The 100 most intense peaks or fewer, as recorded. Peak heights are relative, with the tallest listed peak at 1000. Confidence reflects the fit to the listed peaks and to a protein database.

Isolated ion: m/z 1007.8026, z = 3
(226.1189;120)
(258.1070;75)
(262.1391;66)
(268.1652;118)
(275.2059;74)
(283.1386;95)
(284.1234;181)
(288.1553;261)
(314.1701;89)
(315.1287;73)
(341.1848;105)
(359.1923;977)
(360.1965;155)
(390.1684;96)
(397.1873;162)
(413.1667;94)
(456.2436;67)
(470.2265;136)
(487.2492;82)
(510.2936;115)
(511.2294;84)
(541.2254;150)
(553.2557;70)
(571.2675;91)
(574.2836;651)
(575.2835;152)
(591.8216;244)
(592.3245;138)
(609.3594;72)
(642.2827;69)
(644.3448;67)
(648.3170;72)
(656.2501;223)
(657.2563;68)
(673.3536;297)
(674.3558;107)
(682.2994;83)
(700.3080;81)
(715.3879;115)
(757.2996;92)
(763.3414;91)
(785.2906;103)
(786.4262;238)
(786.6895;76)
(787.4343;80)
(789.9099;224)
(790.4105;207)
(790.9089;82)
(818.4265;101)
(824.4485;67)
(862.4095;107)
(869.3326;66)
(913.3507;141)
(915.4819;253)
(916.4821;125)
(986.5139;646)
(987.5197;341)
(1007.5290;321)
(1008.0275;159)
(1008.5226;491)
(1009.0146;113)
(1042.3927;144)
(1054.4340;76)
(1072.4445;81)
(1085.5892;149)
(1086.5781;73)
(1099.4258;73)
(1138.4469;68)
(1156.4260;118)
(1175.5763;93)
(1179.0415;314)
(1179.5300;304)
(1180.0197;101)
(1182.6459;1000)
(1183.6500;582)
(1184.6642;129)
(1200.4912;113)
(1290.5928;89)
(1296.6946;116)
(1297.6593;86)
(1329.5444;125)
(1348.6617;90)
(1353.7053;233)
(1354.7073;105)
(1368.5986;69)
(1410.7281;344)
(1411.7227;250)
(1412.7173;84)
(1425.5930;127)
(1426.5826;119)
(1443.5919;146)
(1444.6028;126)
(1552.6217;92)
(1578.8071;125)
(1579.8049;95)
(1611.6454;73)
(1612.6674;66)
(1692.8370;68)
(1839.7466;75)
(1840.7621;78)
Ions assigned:
y2	262.1391
y3	359.1923
y4	487.2492
y5	574.2836
y6	673.3536
y7	786.4262
y8	915.4819
y9	986.5139
y10	1085.5892
y11	1182.6459
y11 2+	591.8216
y12	1296.6946
y13	1353.7053
y14	1410.7281
y16	1578.8071
y16 2+	789.9099
y17 2+	818.4265
y18	1692.8370
b3	288.1553
b5	456.2436
b6	571.2675
b7	700.3080
b10	1072.4445
b11	1200.4912
b12	1329.5444
b14	1443.5919
b16	1611.6454
b19	1839.7466
y3-H2O	341.1848
y4-NH3	470.2265
b6-H2O	553.2557
b7-H2O	682.2994
b10-H2O	1054.4340
b14-H2O	1425.5930
internal-QP	226.1189
internal-EQ	258.1070
internal-PVA	268.1652
internal-GGPA	283.1386
internal-PAD	284.1234
internal-AEL	314.1701
internal-QEG	315.1287
internal-PADE	413.1667
internal-PVAEL	510.2936
internal-PADEQ	541.2254
internal-PVAELV	609.3594
internal-PADEQD	656.2501
y3 isotope	360.1965
y5 isotope	575.2835
y11 2+ isotope	592.3245
internal-PADEQD isotope	657.2563
y6 isotope	674.3558
y7 isotope	787.4343
y16 2+ isotope	790.4105
y16 2+ 2nd isotope	790.9089
y8 isotope	916.4821
y9 isotope	987.5197
y11 isotope	1183.6500
y13 isotope	1354.7073
y14 isotope	1411.7227
y14 2nd isotope	1412.7173
b14 isotope	1444.6028
y16 isotope	1579.8049
b19 isotope	1840.7621
Peptide call: SVTPADEQDEQEGGPAGGNPVAELVSQPDK 99%
Modifications: none | Elemental formula: C125H197N35O52 | Mass error: +0.4 ppm | Share of listed intensity explained: 72% | Taxon: Frankia alni

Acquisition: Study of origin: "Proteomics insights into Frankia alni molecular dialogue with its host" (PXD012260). The biological source of the sample is Frankia alni ACN14a. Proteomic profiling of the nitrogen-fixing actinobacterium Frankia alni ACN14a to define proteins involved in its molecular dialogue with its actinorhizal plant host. For digestion, trypsin was used. The instrument in this experiment was Q Exactive.